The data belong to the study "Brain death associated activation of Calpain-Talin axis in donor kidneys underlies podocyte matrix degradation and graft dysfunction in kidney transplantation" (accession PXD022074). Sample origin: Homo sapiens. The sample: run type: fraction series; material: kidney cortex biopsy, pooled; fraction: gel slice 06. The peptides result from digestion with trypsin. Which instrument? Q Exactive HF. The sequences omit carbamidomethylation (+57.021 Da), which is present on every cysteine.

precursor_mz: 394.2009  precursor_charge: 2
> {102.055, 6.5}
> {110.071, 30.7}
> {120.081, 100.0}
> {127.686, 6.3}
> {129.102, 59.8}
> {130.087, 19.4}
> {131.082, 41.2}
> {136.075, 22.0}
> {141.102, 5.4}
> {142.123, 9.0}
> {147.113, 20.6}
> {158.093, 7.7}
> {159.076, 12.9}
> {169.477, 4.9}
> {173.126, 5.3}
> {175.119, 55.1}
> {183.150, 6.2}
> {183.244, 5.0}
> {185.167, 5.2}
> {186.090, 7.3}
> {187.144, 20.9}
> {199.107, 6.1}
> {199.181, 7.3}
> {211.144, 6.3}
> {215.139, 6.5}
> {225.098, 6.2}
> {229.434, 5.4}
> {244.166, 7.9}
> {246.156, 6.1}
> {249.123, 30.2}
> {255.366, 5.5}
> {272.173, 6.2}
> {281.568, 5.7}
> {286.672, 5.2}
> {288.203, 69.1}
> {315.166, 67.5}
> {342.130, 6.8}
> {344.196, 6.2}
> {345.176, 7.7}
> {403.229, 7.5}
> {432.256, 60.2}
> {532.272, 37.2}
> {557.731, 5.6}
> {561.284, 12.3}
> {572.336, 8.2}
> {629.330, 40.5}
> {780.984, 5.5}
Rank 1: SAPEDLR - 98%
Modified residues: none; Chemical formula: C32H54N10O13; Theoretical neutral mass: 786.3872 Da; Share of listed intensity explained: 40%; Backbone bonds with an ion: 5 of 6; Source protein: Serine/threonine-protein kinase 11-interacting protein (STK11IP, Q8N1F8); Location: 1027-1033; Taxon: Homo sapiens; Neutral mass: 786.387 Da
Ions assigned:
102.06,immonium E
131.08,a2
158.09,y1-NH3
159.08,b2
175.12,y1
288.20,y2
315.17,y5++
342.13,int. PED
403.23,y3
532.27,y4
629.33,y5